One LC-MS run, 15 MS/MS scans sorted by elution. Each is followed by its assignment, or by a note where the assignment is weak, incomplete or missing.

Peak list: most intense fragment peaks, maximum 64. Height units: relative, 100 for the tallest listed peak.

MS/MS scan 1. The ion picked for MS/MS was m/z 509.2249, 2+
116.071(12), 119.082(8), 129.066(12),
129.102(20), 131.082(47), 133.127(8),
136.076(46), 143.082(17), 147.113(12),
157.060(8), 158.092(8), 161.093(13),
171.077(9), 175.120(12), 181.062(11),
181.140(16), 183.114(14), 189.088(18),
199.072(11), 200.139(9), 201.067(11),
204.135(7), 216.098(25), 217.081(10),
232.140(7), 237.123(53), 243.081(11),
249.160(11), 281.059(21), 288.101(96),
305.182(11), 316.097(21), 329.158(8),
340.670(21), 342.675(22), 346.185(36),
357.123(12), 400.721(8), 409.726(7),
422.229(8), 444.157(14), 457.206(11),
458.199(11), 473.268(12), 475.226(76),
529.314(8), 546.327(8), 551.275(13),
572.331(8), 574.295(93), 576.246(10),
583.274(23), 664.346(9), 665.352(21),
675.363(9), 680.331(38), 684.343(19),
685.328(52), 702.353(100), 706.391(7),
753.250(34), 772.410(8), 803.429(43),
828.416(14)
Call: SC[+125.0477]QVENGR [0.90]
Observed mass: 1016.435 Da
Peak annotations:
- 175.120: y(1)
- 232.140: y(2)
- 346.185: y(3)
- 475.226: y(4)
- 574.295: y(5)
- 702.353: y(6)
- 316.097: b(2)
- 444.157: b(3)
- 158.092: y(1)-NH3
- 329.158: y(3)-NH3
- 458.199: y(4)-NH3
- 684.343: y(6)-H2O
- 685.328: y(6)-NH3
- 342.675: y(6)-H2O(2+)
- 288.101: a(2)
- 357.123: internal-C[+125.0477]Q

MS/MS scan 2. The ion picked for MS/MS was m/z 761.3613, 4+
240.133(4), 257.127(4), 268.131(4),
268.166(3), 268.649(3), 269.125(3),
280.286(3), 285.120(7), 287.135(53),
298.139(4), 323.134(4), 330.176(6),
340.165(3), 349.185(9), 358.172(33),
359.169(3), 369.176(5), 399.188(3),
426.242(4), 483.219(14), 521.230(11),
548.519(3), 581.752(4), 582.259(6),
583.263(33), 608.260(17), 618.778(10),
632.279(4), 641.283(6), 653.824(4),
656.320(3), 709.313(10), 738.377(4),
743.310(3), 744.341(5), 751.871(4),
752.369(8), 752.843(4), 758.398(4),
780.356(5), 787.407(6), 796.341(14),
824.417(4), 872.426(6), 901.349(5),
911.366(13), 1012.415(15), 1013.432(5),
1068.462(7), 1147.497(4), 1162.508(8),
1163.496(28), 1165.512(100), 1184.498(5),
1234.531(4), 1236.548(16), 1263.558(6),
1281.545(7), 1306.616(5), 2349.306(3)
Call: (pyro)-QEK(gg)PAEKPAETPVATSPTATDSTSGDSSR [0.95]
Chemical formula: C124H200N36O53
Calculated mass: 3041.4061 Da
Error: +3.3 ppm
Observed mass: 3041.416 Da
Peak annotations:
- 349.185: y(3)
- 521.230: y(5)
- 608.260: y(6)
- 709.313: y(7)
- 796.341: y(8)
- 911.366: y(9)
- 1012.415: y(10)
- 1184.498: y(12)
- 1281.545: y(13)
- 641.283: y(13)(2+)
- 483.219: b(3)
- 780.356: b(6)
- 1306.616: b(11)
- 653.824: b(11)(2+)
- 751.871: b(13)(2+)
- 787.407: b(14)(2+)
- 1263.558: y(13)-H2O
- 632.279: y(13)-H2O(2+)
- 872.426: b(16)-H2O(2+)
- 268.166: internal-PVA
- 298.139: internal-PAE
- 399.188: internal-PAET

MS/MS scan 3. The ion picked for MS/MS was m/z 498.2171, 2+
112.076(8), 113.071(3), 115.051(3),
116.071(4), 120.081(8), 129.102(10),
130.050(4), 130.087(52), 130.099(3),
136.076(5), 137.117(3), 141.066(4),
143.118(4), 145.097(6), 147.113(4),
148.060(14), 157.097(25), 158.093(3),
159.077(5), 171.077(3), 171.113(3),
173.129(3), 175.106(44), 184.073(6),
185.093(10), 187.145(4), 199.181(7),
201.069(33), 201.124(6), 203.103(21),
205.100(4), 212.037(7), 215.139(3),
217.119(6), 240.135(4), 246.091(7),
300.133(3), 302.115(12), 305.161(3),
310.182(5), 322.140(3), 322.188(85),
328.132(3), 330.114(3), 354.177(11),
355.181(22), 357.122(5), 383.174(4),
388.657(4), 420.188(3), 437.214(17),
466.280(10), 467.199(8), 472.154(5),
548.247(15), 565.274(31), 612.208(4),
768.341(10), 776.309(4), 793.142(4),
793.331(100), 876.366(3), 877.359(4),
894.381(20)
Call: TTC[+125.0477]QDFR [0.90]
Observed mass: 994.420 Da
Peak annotations:
- 322.188: y(2)
- 437.214: y(3)
- 565.274: y(4)
- 793.331: y(5)
- 894.381: y(6)
- 203.103: b(2)
- 158.093: y(1)-NH3
- 305.161: y(2)-NH3
- 420.188: y(3)-NH3
- 548.247: y(4)-NH3
- 776.309: y(5)-NH3
- 388.657: y(5)-NH3(2+)
- 876.366: y(6)-H2O
- 877.359: y(6)-NH3
- 185.093: b(2)-H2O
- 175.106: a(2)
- 302.115: internal-TC[+125.0477]-CO
- 330.114: internal-TC[+125.0477]
- 357.122: internal-C[+125.0477]Q
- 472.154: internal-C[+125.0477]QD
- 120.081: immonium F

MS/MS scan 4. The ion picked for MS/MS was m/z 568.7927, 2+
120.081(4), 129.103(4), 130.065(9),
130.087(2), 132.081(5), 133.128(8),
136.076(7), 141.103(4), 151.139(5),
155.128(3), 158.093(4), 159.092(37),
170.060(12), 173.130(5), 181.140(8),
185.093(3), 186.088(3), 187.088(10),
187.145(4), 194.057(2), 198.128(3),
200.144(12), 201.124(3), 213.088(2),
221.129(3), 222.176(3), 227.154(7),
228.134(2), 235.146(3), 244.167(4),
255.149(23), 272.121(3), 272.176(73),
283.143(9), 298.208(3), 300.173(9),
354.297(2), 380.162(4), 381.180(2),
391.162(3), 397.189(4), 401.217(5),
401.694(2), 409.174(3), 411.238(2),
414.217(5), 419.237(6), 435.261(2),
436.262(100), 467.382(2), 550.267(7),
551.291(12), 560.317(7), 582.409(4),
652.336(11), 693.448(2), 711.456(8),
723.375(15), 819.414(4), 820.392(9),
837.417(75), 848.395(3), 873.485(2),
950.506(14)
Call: WLNYLNWK [0.90]
Chemical formula: C57H77N13O12
Calculated mass: 1135.5815 Da
Error: -9.3 ppm
Observed mass: 1135.571 Da
Peak annotations:
- 560.317: y(4)
- 723.375: y(5)
- 837.417: y(6)
- 950.506: y(7)
- 300.173: b(2)
- 414.217: b(3)
- 129.103: y(1)-H2O
- 130.087: y(1)-NH3
- 820.392: y(6)-NH3
- 397.189: b(3)-NH3
- 272.176: a(2)
- 228.134: internal-LN
- 136.076: immonium Y
- 159.092: immonium W

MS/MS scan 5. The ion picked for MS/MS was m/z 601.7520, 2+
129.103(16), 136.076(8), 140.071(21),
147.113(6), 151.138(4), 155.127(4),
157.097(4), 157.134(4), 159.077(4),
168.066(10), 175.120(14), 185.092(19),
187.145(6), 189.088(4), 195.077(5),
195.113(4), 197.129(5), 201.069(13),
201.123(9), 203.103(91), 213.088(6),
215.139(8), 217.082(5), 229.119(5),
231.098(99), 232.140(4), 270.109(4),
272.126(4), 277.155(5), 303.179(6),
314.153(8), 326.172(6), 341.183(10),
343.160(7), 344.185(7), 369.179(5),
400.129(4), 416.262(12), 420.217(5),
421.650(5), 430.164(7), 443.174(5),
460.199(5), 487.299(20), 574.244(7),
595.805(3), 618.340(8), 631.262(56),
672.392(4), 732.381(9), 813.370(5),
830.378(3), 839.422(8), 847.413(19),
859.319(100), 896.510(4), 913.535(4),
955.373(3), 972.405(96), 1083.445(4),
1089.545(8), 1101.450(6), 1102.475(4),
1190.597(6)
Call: TELC[+125.0477]GNC[+125.0477]GR [0.90]
Observed mass: 1201.489 Da
Peak annotations:
- 175.120: y(1)
- 232.140: y(2)
- 460.199: y(3)
- 574.244: y(4)
- 631.262: y(5)
- 859.319: y(6)
- 430.164: y(6)(2+)
- 972.405: y(7)
- 1101.450: y(8)
- 231.098: b(2)
- 344.185: b(3)
- 443.174: y(3)-NH3
- 421.650: y(6)-NH3(2+)
- 955.373: y(7)-NH3
- 1083.445: y(8)-H2O
- 213.088: b(2)-H2O
- 326.172: b(3)-H2O
- 203.103: a(2)
- 400.129: internal-C[+125.0477]GN

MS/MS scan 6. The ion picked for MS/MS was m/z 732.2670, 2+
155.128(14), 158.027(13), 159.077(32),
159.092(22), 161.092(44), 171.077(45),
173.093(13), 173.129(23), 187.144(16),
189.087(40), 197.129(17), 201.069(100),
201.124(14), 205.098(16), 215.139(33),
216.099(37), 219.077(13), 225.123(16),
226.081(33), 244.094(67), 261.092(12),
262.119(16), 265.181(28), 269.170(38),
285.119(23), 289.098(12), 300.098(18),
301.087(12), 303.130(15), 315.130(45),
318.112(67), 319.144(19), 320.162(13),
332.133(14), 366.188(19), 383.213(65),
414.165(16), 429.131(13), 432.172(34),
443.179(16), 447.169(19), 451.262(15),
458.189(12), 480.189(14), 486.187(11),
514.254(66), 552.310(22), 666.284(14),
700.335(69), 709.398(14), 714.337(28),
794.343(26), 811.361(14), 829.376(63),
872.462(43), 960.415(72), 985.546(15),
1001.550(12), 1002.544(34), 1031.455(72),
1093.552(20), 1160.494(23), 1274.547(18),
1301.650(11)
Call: GTSDK[+114.0429]C[+125.0477]SC[+125.0477]C[+125.0477]A [0.60]
Observed mass: 1462.519 Da
Peak annotations:
- 318.112: y(2)
- 159.077: b(2)
- 300.098: y(2)-H2O

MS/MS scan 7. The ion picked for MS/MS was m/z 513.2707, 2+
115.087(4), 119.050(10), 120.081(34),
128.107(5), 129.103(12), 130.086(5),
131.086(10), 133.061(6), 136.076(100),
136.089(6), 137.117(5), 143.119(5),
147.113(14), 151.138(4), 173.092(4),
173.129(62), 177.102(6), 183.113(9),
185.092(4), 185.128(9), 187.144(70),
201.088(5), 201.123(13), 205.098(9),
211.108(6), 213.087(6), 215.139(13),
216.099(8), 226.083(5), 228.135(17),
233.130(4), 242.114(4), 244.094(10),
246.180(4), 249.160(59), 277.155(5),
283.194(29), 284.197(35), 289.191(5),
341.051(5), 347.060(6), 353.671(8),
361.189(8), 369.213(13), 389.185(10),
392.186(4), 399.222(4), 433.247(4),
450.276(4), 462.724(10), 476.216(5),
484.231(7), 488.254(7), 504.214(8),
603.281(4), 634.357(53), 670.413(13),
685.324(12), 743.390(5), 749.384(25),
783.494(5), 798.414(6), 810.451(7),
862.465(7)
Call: YIDPSGFVK [0.99]
Chemical formula: C49H72N10O14
Calculated mass: 1024.5229 Da
Error: +3.8 ppm
Observed mass: 1024.527 Da
Peak annotations:
- 147.113: y(1)
- 246.180: y(2)
- 450.276: y(4)
- 634.357: y(6)
- 749.384: y(7)
- 862.465: y(8)
- 277.155: b(2)
- 392.186: b(3)
- 129.103: y(1)-H2O
- 130.086: y(1)-NH3
- 433.247: y(4)-NH3
- 249.160: a(2)
- 242.114: internal-PSG
- 389.185: internal-PSGF
- 488.254: internal-PSGFV
- 120.081: immonium F
- 136.076: immonium Y

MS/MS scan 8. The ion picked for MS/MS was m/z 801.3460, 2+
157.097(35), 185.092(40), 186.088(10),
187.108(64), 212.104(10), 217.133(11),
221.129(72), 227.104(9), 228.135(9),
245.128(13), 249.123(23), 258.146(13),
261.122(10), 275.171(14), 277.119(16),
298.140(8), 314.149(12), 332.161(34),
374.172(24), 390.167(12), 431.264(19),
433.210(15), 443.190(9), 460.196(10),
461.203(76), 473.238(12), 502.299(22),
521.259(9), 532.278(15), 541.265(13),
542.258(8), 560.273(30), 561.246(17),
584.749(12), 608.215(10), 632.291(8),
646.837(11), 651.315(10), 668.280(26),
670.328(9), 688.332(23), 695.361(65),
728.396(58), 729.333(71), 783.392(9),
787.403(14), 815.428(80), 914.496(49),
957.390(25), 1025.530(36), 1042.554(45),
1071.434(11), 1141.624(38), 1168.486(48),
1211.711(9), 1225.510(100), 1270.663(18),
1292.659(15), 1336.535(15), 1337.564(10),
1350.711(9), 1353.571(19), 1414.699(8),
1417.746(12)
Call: TFQGPNC[+125.0477]PATC[+125.0477]GR [0.90]
Observed mass: 1600.677 Da
Peak annotations:
- 460.196: y(3)
- 561.246: y(4)
- 729.333: y(6)
- 957.390: y(7)
- 1071.434: y(8)
- 1168.486: y(9)
- 584.749: y(9)(2+)
- 1225.510: y(10)
- 1353.571: y(11)
- 249.123: b(2)
- 1336.535: y(11)-NH3
- 668.280: y(11)-H2O(2+)
- 221.129: a(2)
Further peaks fit a co-eluting peptide: SPFEVQVSPEAGVQK (2+, m/z 801.42): b(2) 185.092, y(2) 275.171, b(3) 332.161, y(4) 431.264, b(4) 461.203, y(5) 502.299, b(5) 560.273, b(6) 688.332, y(7) 728.396, b(7) 787.403, y(8) 815.428, y(9) 914.496, y(10) 1042.554, y(11) 1141.624, y(12) 1270.663

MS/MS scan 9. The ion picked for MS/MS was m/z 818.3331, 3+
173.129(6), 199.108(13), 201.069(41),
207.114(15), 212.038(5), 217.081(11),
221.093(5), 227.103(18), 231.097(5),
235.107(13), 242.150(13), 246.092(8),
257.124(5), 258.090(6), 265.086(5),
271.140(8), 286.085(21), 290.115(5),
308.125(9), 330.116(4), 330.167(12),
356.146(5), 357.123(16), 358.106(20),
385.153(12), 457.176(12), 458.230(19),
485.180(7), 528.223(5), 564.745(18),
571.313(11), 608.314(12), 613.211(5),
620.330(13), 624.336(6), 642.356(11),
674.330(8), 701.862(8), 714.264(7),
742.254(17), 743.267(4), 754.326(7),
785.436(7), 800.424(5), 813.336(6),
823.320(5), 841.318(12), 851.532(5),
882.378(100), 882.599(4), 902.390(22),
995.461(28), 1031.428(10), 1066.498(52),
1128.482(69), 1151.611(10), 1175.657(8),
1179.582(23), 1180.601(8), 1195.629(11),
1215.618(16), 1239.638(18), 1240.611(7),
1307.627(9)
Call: C[+125.0477]GVC[+125.0477]EVC[+125.0477]QQPEC[+125.0477]GK[+114.0429]C[+125.0477]K [0.75]; alternatively C[+125.0477]GVC[+125.0477]EVC[+125.0477]QQPEC[+125.0477]GKC[+125.0477]K[+114.0429] [0.15]
Observed mass: 2451.977 Da
Peak annotations under the best match:
- 674.330: y(4)
- 902.390: y(5)
- 1031.428: y(6)
- 1128.482: y(7)
- 564.745: y(7)(2+)
- 286.085: b(2)
- 385.153: b(3)
- 613.211: b(4)
- 742.254: b(5)
- 841.318: b(6)
- 823.320: b(6)-H2O
- 201.069: a(1)
- 258.090: a(2)
- 714.264: a(5)
- 457.176: internal-VC[+125.0477]E
- 485.180: internal-C[+125.0477]QQ
- 528.223: internal-C[+125.0477]GK[+114.0429]

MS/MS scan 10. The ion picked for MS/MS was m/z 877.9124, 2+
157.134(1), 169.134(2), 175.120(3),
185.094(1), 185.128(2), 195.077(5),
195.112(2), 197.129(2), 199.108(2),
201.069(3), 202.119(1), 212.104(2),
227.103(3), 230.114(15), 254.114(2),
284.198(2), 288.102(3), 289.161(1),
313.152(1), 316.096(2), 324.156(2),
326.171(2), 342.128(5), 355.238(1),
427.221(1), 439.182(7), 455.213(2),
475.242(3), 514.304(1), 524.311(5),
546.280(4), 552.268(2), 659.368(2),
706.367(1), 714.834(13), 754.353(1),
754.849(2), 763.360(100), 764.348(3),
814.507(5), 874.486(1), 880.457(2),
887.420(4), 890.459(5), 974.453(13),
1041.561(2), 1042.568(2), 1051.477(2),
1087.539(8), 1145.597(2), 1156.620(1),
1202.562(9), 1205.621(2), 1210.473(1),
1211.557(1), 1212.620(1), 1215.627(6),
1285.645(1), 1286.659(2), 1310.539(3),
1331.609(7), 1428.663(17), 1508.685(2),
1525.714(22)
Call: TQPPEDISC[+125.0477]IAWNR [0.90]
Observed mass: 1753.810 Da
Peak annotations:
- 175.120: y(1)
- 289.161: y(2)
- 475.242: y(3)
- 546.280: y(4)
- 659.368: y(5)
- 887.420: y(6)
- 974.453: y(7)
- 1087.539: y(8)
- 1202.562: y(9)
- 1331.609: y(10)
- 1428.663: y(11)
- 714.834: y(11)(2+)
- 1525.714: y(12)
- 763.360: y(12)(2+)
- 230.114: b(2)
- 1508.685: y(12)-NH3
- 754.353: y(12)-H2O(2+)
- 754.849: y(12)-NH3(2+)
- 212.104: b(2)-H2O
- 764.348: b(7)-NH3
- 202.119: a(2)
- 157.134: internal-IA-CO
- 185.128: internal-IA
- 195.112: internal-PP
- 199.108: internal-PE-CO
- 227.103: internal-PE
- 288.102: internal-SC[+125.0477]-CO
- 316.096: internal-SC[+125.0477]
- 324.156: internal-PPE
- 342.128: internal-PED
- 439.182: internal-PPED
- 455.213: internal-PEDI
- 552.268: internal-PPEDI

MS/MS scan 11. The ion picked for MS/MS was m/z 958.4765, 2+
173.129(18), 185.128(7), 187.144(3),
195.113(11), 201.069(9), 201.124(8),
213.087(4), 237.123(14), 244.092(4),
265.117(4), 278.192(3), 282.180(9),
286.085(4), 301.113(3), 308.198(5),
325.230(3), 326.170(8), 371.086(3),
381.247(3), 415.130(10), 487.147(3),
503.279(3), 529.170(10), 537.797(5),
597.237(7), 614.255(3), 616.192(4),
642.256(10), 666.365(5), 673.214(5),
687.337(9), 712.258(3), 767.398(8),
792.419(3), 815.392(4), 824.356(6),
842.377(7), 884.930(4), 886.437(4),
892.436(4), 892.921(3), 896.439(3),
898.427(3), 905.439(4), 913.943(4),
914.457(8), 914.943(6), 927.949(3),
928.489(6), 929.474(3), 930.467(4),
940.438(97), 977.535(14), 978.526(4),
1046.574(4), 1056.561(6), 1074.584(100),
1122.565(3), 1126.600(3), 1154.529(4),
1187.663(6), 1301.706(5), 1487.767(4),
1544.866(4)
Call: TVC[+125.0477]GENLPPLTYDQLK [0.90]
Observed mass: 1914.938 Da
Peak annotations:
- 503.279: y(4)
- 767.398: y(6)
- 977.535: y(8)
- 1074.584: y(9)
- 537.797: y(9)(2+)
- 1187.663: y(10)
- 1301.706: y(11)
- 1487.767: y(13)
- 201.124: b(2)
- 842.377: b(7)
- 1056.561: y(9)-H2O
- 597.237: b(5)-H2O
- 712.258: b(6)-NH3
- 824.356: b(7)-H2O
- 173.129: a(2)
- 301.113: internal-GEN
- 308.198: internal-LPP
- 415.130: internal-C[+125.0477]GE
- 529.170: internal-C[+125.0477]GEN
- 687.337: internal-PPLTYD

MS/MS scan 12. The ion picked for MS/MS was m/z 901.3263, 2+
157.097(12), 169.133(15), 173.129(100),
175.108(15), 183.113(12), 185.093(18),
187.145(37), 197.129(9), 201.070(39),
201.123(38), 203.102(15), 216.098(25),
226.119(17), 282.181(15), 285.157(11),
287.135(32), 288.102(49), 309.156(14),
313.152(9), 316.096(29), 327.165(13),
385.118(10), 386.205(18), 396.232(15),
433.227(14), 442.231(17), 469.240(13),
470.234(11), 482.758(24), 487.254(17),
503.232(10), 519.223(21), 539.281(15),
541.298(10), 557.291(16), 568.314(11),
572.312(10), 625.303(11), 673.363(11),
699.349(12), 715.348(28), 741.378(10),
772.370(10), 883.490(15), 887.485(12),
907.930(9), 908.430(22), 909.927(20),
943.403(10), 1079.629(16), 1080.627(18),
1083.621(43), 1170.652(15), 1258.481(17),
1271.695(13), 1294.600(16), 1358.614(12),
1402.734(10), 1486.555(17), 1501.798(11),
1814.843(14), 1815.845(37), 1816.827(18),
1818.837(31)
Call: SC[+125.0477]C[+125.0477]SC[+125.0477]C[+125.0477]PVGC[+125.0477]SK [0.90]
Observed mass: 1800.638 Da
Peak annotations:
- 519.223: y(4)
- 715.348: y(6)
- 943.403: y(7)
- 1258.481: y(9)
- 1486.555: y(10)
- 316.096: b(2)
- 288.102: a(2)

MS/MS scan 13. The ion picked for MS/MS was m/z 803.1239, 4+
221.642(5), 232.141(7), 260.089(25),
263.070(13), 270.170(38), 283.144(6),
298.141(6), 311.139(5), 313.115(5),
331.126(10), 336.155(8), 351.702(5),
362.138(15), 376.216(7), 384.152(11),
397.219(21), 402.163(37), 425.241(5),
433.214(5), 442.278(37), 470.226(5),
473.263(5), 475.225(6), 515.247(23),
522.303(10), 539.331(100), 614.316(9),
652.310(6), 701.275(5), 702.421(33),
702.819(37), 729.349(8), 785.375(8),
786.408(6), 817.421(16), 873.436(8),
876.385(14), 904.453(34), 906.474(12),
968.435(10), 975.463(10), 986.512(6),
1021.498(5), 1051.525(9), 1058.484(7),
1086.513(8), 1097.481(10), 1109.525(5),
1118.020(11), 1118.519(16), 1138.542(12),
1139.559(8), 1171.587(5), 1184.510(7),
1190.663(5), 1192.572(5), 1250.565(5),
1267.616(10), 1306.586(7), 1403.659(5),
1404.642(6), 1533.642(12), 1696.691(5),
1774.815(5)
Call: SGDAAIVDM[+15.9949]VPGK[+114.0429]PM[+15.9949]C[+125.0477]VESFSDYPPLGR [0.90]
Observed mass: 3208.466 Da
Peak annotations:
- 232.141: y(2)
- 442.278: y(4)
- 221.642: y(4)(2+)
- 539.331: y(5)
- 270.170: y(5)(2+)
- 351.702: y(6)(2+)
- 817.421: y(7)
- 904.453: y(8)
- 1051.525: y(9)
- 1118.020: y(18)(2+)
- 260.089: b(3)
- 331.126: b(4)
- 402.163: b(5)
- 515.247: b(6)
- 614.316: b(7)
- 729.349: b(8)
- 876.385: b(9)
- 522.303: y(5)-NH3
- 1250.565: y(11)-NH3
- 1774.815: y(15)-CH4SO
- 313.115: b(4)-H2O
- 384.152: b(5)-H2O
- 263.070: internal-DM[+15.9949]
- 362.138: internal-VDM[+15.9949]
- 397.219: internal-PGK[+114.0429]
- 475.225: internal-IVDM[+15.9949]
- 1118.519: y(18)(2+) isotope

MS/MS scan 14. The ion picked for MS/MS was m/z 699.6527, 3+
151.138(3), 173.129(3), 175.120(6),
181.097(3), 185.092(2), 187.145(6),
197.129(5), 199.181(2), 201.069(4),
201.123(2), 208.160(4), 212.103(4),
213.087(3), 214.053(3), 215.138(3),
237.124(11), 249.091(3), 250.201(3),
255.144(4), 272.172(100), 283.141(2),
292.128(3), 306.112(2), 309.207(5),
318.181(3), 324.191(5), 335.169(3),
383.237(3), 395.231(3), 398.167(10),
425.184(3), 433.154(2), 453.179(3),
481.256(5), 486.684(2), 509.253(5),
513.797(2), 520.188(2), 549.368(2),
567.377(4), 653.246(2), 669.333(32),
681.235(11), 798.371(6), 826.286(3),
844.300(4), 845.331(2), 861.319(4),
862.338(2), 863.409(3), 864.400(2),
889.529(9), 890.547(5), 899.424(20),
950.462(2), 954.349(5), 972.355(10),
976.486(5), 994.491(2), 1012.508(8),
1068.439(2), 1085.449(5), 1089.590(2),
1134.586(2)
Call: TM[+15.9949]GFC[+125.0477]YQILTEPNADPR [0.90]
Observed mass: 2095.936 Da
Peak annotations:
- 175.120: y(1)
- 272.172: y(2)
- 669.333: y(6)
- 335.169: y(6)(2+)
- 798.371: y(7)
- 899.424: y(8)
- 1012.508: y(9)
- 249.091: b(2)
- 306.112: b(3)
- 453.179: b(4)
- 681.235: b(5)
- 844.300: b(6)
- 972.355: b(7)
- 1085.449: b(8)
- 255.144: y(2)-NH3
- 994.491: y(9)-H2O
- 185.092: b(2)-CH4SO
- 826.286: b(6)-H2O
- 954.349: b(7)-H2O
- 425.184: a(4)
- 653.246: a(5)
- 187.145: internal-LT-CO
- 197.129: internal-LT-H2O
- 212.103: internal-PN
- 213.087: internal-DP
- 215.138: internal-LT
- 283.141: internal-PNA
- 292.128: internal-YQ
- 398.167: internal-PNAD
- 433.154: internal-GFC[+125.0477]
- 520.188: internal-C[+125.0477]YQ

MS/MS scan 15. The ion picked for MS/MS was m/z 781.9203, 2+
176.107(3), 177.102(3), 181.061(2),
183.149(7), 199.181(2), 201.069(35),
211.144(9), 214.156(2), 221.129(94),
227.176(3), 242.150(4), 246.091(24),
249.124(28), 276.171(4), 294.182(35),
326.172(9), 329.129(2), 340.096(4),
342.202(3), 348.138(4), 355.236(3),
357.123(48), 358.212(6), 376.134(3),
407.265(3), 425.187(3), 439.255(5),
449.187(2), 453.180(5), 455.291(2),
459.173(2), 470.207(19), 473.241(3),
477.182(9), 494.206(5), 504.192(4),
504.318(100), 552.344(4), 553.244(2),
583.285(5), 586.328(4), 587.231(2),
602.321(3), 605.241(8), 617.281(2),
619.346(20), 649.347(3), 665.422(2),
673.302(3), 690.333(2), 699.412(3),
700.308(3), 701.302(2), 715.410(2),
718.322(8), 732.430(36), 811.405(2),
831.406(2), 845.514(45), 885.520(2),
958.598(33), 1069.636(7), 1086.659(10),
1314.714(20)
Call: TFC[+125.0477]QLILDPIFK [0.90]
Observed mass: 1561.826 Da
Peak annotations:
- 294.182: y(2)
- 407.265: y(3)
- 504.318: y(4)
- 619.346: y(5)
- 732.430: y(6)
- 845.514: y(7)
- 958.598: y(8)
- 1086.659: y(9)
- 1314.714: y(10)
- 249.124: b(2)
- 477.182: b(3)
- 605.241: b(4)
- 718.322: b(5)
- 831.406: b(6)
- 276.171: y(2)-H2O
- 602.321: y(5)-NH3
- 715.410: y(6)-NH3
- 1069.636: y(9)-NH3
- 649.347: y(10)-NH3(2+)
- 459.173: b(3)-H2O
- 587.231: b(4)-H2O
- 700.308: b(5)-H2O
- 701.302: b(5)-NH3
- 221.129: a(2)
- 449.187: a(3)
- 690.333: a(5)
- 183.149: internal-PI-CO
- 199.181: internal-LI-CO
- 211.144: internal-PI
- 214.156: internal-QL-CO
- 227.176: internal-LI
- 242.150: internal-QL
- 326.172: internal-LDP
- 329.129: internal-C[+125.0477]Q-CO
- 342.202: internal-ILD
- 348.138: internal-FC[+125.0477]-CO
- 355.236: internal-QLI
- 357.123: internal-C[+125.0477]Q
- 358.212: internal-PIF
- 376.134: internal-FC[+125.0477]
- 439.255: internal-ILDP
- 470.207: internal-C[+125.0477]QL
- 473.241: internal-DPIF
- 504.192: internal-FC[+125.0477]Q

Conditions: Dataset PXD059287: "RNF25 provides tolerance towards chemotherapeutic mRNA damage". Taxonomy: Homo sapiens. Recorded for this sample: strain: HAP1; material: cells; dose: 5 µM; time: 4 hours; extract: diGly (ubiquitin remnant) peptide enrichment. Digestion of the proteins employed trypsin. The spectra come from Q Exactive Plus, and fragmentation was by HCD.